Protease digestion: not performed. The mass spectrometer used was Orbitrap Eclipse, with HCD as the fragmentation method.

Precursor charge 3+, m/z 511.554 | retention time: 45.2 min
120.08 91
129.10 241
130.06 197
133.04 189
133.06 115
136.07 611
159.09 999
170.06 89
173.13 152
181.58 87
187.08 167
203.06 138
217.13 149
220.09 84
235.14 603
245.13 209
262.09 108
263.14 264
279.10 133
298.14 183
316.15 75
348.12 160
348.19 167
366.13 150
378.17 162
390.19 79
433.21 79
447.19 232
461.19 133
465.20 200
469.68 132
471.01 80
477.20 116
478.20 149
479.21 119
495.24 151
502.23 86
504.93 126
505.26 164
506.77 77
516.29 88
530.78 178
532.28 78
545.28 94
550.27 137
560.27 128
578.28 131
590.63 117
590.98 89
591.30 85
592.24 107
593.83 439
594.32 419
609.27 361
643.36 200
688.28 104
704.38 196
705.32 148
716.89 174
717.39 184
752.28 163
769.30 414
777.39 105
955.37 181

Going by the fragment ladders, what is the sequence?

The neutral mass of the precursor (m/z 511.554, 3+) is 1531.640 Da.

The y series goes from the C-terminus, and its starting value is water plus a proton (19.018):
y1 133.06: +114.04 = N
y2 220.09: +87.03 = S
y3 348.19: +128.10 = K
y5 609.27: +261.08 = possibly C(+57.02) + T, or M(+15.99) + N
y6 769.30: +160.03 = C(+57.02)
y7 955.37: +186.07 = W
What remains between the final y ion and the whole peptide (MH+)? 577.28 = an unresolved gap

b ladder, starting at 1.007 for a proton, read from the N-terminus:
b2 263.14: +262.13 = possibly V + Y
b3 378.17: +115.03 = D
b4 465.20: +87.03 = S
b5 578.28: +113.08 = L/I

Reading, N- to C-terminus: [262.13 Da]DSLWC[Carbamidomethyl][261.08 Da]KSN (unresolved stretches are given as masses). Any L could be I.

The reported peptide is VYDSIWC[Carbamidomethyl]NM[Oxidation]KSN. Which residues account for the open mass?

262.13: VY, 262.132 by calculation
261.08: NM[Oxidation], 261.078 by calculation
Peptide mass: 1531.644 Da (calculated).

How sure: confident, 99%
Fragment annotation: 133.06 y1+, 220.09 y2+, 348.19 y3+, 609.27 y5+, 769.30 y6+, 955.37 y7+, 478.20 y7++, 263.14 b2+, 378.17 b3+, 465.20 b4+, 578.28 b5+, 203.06 y2-NH3+, 592.24 y5-NH3+, 752.28 y6-NH3+, 469.68 y7-NH3++, 245.13 b2-H2O+, 447.19 b4-H2O+, 560.27 b5-H2O+, 235.14 a2+, 262.09 internal-NM[Oxidation], 279.10 internal-YD, 298.14 internal-DSI-H2O, 316.15 internal-DSI, 348.12 internal-YDS-H2O, 366.13 internal-YDS, 502.23 internal-DSIW, 133.04 immonium C(cam), 136.07 immonium Y, 159.09 immonium W